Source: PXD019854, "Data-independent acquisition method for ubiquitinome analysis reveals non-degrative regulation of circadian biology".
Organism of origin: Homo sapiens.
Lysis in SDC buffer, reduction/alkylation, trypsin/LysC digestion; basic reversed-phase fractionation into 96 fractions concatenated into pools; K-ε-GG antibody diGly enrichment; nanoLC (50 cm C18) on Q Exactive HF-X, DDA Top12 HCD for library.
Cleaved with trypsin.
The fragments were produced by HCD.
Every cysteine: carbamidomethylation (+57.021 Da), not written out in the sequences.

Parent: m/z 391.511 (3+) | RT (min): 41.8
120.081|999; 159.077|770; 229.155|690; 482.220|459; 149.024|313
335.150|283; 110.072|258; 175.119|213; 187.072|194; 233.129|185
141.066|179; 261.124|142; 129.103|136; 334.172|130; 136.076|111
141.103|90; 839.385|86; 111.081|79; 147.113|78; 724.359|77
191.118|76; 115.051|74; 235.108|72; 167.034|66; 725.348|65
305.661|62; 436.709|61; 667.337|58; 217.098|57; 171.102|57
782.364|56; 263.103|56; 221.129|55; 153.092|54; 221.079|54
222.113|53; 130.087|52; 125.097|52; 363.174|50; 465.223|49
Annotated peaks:
175.119 y1 +R
335.150 y2 +C
482.220 y3 +F
724.359 y4 +K[+114.0429]
839.385 y5 +D
187.072 b2 +DA
159.077 a2
235.108 internal-FD-CO
263.103 internal-FD
120.081 F immonium
Putative IDs:
1) DAFDK[+114.0429]FCR	0.99
Mods: a diglycine remnant of ubiquitin on K5
Theoretical neutral mass: 1171.5080 Da
Intensity explained: 48%
Backbone bonds with an ion: 6 of 7
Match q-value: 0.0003
Protein's organism: Homo sapiens
Observed mass: 1171.511 Da